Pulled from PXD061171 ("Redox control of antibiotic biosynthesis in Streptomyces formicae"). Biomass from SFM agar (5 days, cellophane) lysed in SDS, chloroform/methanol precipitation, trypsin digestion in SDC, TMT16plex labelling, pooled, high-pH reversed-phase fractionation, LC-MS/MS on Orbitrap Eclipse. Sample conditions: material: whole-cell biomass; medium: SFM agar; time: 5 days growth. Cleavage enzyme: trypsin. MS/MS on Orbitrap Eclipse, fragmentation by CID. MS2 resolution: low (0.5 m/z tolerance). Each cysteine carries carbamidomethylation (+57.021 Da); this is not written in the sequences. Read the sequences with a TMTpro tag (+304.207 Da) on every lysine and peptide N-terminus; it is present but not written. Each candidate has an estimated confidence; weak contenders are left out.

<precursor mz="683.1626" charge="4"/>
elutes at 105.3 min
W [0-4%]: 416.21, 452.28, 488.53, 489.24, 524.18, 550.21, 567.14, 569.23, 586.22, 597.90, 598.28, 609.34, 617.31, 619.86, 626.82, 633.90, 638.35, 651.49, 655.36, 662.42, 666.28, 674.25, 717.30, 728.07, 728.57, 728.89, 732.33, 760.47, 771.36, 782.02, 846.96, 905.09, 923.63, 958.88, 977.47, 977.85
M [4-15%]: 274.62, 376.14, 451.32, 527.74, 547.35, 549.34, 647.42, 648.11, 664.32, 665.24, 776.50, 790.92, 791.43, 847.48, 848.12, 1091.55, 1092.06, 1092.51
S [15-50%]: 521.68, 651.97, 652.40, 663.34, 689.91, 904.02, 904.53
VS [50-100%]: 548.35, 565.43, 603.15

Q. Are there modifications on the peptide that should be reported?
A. No, none.

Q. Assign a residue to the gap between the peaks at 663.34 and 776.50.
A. They sit 113.16 apart, and that matches leucine or isoleucine (L/I) (residue mass 113.08).

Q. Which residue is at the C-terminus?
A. K, lysine.

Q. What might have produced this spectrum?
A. KDDQVVTSVLLFLDPK (0.99)

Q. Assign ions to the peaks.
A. 451.32 -> y1; 548.35 -> y2; 274.62 -> y2²⁺; 663.34 -> y3; 776.50 -> y4; 923.63 -> y5; 647.42 -> b6²⁺; 790.92 -> b9²⁺; 847.48 -> b10²⁺; 904.02 -> b11²⁺; 977.85 -> b12²⁺; 1092.06 -> b14²⁺; 549.34 -> y2 isotope; 664.32 -> y3 isotope

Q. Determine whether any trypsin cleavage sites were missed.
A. 1; cleavage was missed after K1.

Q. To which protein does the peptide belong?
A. Long-chain-fatty-acid--CoA ligase (KY5_6717, A0A291QJX0), residues 466 to 481.